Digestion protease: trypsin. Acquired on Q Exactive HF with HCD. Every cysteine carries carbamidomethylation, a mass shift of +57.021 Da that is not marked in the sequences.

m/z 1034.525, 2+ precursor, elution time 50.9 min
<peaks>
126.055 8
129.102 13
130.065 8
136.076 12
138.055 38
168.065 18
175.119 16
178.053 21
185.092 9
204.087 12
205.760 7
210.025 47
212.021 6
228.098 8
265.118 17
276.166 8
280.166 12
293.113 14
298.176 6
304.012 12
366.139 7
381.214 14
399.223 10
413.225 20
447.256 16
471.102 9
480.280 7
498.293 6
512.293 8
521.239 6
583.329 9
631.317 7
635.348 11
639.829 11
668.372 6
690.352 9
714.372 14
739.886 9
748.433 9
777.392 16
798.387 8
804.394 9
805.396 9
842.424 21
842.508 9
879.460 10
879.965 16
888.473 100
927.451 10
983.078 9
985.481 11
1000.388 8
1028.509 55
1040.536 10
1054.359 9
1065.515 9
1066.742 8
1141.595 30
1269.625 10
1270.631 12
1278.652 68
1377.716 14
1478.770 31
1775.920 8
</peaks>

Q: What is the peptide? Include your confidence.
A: YEPSITVHLWQMAVHTR
Confidence in the match: 0.99

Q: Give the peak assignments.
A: 136.076 = Imm-Y | 175.119 = y1+ | 185.092 = int(PS) | 265.118 = a2+ | 276.166 = y2+ | 280.166 = int(PSI-H2O) | 293.113 = b2+ | 298.176 = int(PSI) | 399.223 = int(PSIT) | 413.225 = y3+ | 498.293 = int(PSITV) | 512.293 = y4+ | 583.329 = y5+ | 631.317 = y10-NH3++ | 635.348 = int(PSITVH) | 639.829 = y10++ | 714.372 = y6+ | 739.886 = y12++ | 842.424 = y7+ | 879.460 = y15-H2O++ | 879.965 = y15-NH3++ | 888.473 = y15++ | 927.451 = b8+ | 1028.509 = y8+ | 1040.536 = b9+ | 1141.595 = y9+ | 1278.652 = y10+ | 1377.716 = y11+ | 1478.770 = y12+ | 1775.920 = y15+

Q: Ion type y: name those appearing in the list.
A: y1, y2, y3, y4, y5, y6, y7, y8, y9, y10, y11, y12 and y15.

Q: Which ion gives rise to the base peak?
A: The peak at m/z 888.473 comes from y15++, that is, the last 15 residues (PSITVHLWQMAVHTR), charge 2+.

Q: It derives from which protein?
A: T-cell leukemia/lymphoma protein 1B (TCL1B, O95988), residues 55 to 71.

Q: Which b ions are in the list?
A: b2, b8 and b9.